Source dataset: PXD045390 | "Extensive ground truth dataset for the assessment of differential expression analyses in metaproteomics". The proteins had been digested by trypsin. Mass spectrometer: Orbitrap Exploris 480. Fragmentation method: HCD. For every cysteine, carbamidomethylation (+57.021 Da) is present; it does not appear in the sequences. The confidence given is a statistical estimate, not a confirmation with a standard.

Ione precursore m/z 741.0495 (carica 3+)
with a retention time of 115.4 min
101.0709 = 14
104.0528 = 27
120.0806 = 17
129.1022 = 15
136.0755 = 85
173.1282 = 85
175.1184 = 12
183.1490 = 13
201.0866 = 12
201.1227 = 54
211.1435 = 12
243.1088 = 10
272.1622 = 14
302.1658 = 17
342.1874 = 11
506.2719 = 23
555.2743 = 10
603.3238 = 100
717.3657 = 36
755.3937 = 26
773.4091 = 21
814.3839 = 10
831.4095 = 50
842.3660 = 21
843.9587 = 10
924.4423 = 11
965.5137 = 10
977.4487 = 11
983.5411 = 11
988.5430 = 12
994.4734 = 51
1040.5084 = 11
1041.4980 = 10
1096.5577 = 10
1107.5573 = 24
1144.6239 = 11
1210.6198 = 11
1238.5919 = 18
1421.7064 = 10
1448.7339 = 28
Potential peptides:
* TVAEATSLPIMLYNNPPAYR - 0.99
PTMs: none
Formula: C100H157N25O30S
Theoretical neutral mass: 2220.1249 Da
Precursor mass error: +0.8 ppm
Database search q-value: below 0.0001
Neutral mass: 2220.127 Da
Peak annotations: 104.0528 = M immonium, 136.0755 = Y immonium, 173.1282 = a2, 175.1184 = y1, 183.1490 = int LP-28, 201.0866 = int AE, 201.1227 = b2, 211.1435 = int LP, 272.1622 = b3, 302.1658 = y5^2, 506.2719 = y4, 555.2743 = b6-18, 603.3238 = y5, 717.3657 = y6, 755.3937 = b8-18, 773.4091 = b8, 814.3839 = y7-17, 831.4095 = y7, 977.4487 = y8-17, 983.5411 = b10, 994.4734 = y8, 1107.5573 = y9, 1238.5919 = y10, 1448.7339 = y12